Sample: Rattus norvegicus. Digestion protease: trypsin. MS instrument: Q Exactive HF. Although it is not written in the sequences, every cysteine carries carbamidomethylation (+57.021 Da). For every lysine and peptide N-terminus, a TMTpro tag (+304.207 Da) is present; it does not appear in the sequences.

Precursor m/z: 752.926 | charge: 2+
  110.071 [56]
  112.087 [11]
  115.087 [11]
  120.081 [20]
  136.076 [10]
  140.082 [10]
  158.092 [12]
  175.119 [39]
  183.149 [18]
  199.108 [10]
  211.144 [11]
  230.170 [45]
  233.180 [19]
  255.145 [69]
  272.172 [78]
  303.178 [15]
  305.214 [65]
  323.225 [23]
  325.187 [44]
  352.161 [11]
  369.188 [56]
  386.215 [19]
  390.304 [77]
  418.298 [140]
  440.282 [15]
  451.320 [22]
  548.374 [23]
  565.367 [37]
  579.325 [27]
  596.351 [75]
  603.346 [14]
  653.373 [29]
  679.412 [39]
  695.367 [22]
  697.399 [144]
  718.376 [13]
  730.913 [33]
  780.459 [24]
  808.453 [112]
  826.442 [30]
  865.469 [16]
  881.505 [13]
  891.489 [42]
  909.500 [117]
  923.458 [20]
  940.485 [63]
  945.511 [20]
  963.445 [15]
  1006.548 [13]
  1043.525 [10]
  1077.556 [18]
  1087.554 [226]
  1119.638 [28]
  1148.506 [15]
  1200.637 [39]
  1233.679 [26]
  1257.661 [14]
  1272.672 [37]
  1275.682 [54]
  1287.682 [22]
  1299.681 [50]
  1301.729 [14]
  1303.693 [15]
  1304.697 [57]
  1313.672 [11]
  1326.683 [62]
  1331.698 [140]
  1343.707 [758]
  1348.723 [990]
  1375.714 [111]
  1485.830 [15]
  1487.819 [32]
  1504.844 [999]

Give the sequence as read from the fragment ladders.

Precursor m/z 752.926 at 2+ works out to 1503.837 Da neutral mass.

Reading from the C-terminal end, the y series starts at water plus a proton (19.018):
y1 175.119: +156.101 = R
y2 272.172: +97.053 = P
y3 386.215: +114.043 = N
y5 596.351: +210.136 = a gap consistent with L/I + P
y6 697.399: +101.048 = T
y7 826.442: +129.043 = E
y8 940.485: +114.043 = N
y9 1087.554: +147.069 = F
Step from the final y ion to the whole peptide (MH+): 417.29 = L/I with the terminal +304.21

Stepping through the b ions from the N-terminus, beginning from a proton (1.007):
b1 418.298: +417.291 = L/I with the terminal +304.21
b2 565.367: +147.069 = F
b3 679.412: +114.045 = N
b4 808.453: +129.041 = E
b5 909.500: +101.047 = T
b6 1006.548: +97.048 = P
b7 1119.638: +113.090 = L/I
b8 1233.679: +114.041 = N
Last b ion to whole peptide (MH+, less water): 253.16 = a gap consistent with P + R

Matched to IFNETPINPR, 1503.837 Da calc. The mass differences alone cannot distinguish L from I.

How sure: 99%
Fragment ions:
m/z 1504.844: prec+
m/z 1087.554: y9+
m/z 697.399: y6+
m/z 418.298: b1+
m/z 909.500: b5+
m/z 808.453: b4+
m/z 272.172: y2+
m/z 390.304: a1+
m/z 596.351: y5+
m/z 255.145: y2-NH3+
m/z 305.214: intact tag
m/z 940.485: y8+
m/z 369.188: y3-NH3+
m/z 325.187: PIN internal
m/z 891.489: b5-H2O+
m/z 679.412: b3+
m/z 175.119: y1+
m/z 565.367: b2+
m/z 826.442: y7+
m/z 1119.638: b7+
m/z 579.325: y5-NH3+
m/z 1233.679: b8+
m/z 780.459: a4+
m/z 923.458: y8-NH3+
m/z 120.081: F immonium
m/z 386.215: y3+
m/z 881.505: a5+
m/z 1006.548: b6+
m/z 158.092: y1-NH3+
m/z 112.087: R-NH3 immonium